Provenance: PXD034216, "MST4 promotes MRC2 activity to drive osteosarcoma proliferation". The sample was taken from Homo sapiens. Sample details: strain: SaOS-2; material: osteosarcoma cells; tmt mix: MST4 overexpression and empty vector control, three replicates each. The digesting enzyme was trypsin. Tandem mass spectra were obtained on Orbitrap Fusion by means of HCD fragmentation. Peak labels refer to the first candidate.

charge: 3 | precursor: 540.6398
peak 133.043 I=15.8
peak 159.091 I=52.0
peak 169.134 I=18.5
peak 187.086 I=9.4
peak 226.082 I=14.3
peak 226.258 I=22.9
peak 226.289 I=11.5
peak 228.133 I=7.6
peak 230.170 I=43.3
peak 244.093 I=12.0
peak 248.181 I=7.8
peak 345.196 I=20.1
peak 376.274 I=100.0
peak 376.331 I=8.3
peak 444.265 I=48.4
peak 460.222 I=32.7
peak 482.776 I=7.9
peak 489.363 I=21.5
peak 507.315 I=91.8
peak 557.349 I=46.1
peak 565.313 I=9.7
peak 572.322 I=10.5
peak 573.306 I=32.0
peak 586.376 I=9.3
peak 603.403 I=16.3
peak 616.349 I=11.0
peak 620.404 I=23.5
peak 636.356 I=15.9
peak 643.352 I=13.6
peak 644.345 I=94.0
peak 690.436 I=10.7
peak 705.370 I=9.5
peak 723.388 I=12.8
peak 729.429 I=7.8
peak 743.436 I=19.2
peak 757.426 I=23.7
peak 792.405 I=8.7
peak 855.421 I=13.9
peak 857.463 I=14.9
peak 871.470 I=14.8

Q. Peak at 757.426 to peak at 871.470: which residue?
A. The step is 114.044; asparagine (N) has residue mass 114.043 and matches it.

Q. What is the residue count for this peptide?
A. Residues: 10.

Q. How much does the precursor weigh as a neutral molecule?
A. Mass (neutral) 1618.898 Da, computed as (m/z − 1.00728) × 3.

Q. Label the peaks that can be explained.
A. y1+ at 376.27, y2+ at 507.32, y3+ at 620.40, b1+ at 345.20, b2+ at 460.22, b3+ at 573.31, b4+ at 644.35, b5+ at 757.43, b6+ at 871.47, a4+ at 616.35, a5+ at 729.43, int(NE-H2O) at 226.08, int(IN) at 228.13, int(NE) at 244.09, cleaved tag at 230.17

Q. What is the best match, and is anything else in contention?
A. [+229.1629]-N[+0.9840]DIAINELMK[+229.1629] (very strong)

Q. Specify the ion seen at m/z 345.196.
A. What appears at m/z 345.196 is b1+, namely the first residue (N), charge 1+.

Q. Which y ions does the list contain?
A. y1, y2 and y3.